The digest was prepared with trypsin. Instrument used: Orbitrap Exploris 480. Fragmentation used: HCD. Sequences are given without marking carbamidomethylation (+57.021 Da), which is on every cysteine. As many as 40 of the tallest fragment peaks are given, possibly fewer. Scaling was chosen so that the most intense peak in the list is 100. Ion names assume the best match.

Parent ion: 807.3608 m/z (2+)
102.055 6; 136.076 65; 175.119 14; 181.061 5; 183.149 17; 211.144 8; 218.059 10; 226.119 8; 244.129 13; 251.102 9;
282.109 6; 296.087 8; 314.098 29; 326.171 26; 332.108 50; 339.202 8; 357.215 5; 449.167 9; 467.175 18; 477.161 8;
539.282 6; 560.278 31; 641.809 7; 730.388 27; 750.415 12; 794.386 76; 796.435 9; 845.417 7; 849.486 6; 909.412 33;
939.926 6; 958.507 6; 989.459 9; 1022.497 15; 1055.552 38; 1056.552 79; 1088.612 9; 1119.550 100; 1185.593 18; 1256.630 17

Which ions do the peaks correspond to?
175.119  y1
794.386  y6
909.412  y7
1022.497  y8
1119.550  y9
560.278  y9^2
641.809  y10^2
332.108  b3
730.388  y6-64
845.417  y7-64
1055.552  y9-64
314.098  b3-18
477.161  b4-18
102.055  a1
183.149  internal-PI-28
211.144  internal-PI
326.171  internal-PID
136.076  immonium Y

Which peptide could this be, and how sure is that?
1. ESDYPIDPM[Oxidation]FLDR (very high)

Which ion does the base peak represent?
The peak at m/z 1119.550 is y9: the last 9 residues (PIDPMFLDR), charge 1+.

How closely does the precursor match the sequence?
The calculated value is m/z 807.3612, and the resulting error is -0.5 ppm.

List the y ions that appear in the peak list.
y1, y6, y7, y8, y9 and y10.

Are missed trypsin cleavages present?
No site was missed.